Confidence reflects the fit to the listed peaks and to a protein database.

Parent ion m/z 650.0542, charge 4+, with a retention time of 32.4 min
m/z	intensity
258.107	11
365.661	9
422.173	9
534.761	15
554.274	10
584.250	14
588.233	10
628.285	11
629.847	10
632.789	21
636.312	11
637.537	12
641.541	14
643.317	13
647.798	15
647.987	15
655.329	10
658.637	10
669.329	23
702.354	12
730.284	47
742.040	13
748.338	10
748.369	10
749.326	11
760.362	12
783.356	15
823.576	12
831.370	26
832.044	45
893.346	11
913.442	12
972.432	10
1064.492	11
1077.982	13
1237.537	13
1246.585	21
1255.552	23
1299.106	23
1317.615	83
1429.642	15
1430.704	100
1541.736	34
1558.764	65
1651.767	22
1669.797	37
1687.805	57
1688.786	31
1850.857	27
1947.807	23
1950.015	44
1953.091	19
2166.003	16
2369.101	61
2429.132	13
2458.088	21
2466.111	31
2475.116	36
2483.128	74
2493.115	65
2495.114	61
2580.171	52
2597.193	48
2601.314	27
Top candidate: NNM[Oxidation]RSQYEQLAEQNRKDAEAW [high, 90%]
Theoretical neutral mass: 2596.1725 Da; Explained intensity: 40%; Taxon: Homo sapiens; Measured neutral mass: 2596.188 Da
Marked peaks:
mz,ion
258.107,b4-NH3++
584.250,b9++
1246.585,y10+
1317.615,y11+
1430.704,y12+
1541.736,y13-NH3+
1558.764,y13+
1669.797,y14-H2O+
1687.805,y14+
1850.857,y15+
2369.101,y19+
2466.111,y20-NH3+
2483.128,y20+
2597.193,precursor+

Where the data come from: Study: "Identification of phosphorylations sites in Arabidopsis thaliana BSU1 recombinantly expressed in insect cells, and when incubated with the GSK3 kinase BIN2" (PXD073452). Taxonomy: Arabidopsis thaliana. The digestion used chymotrypsin.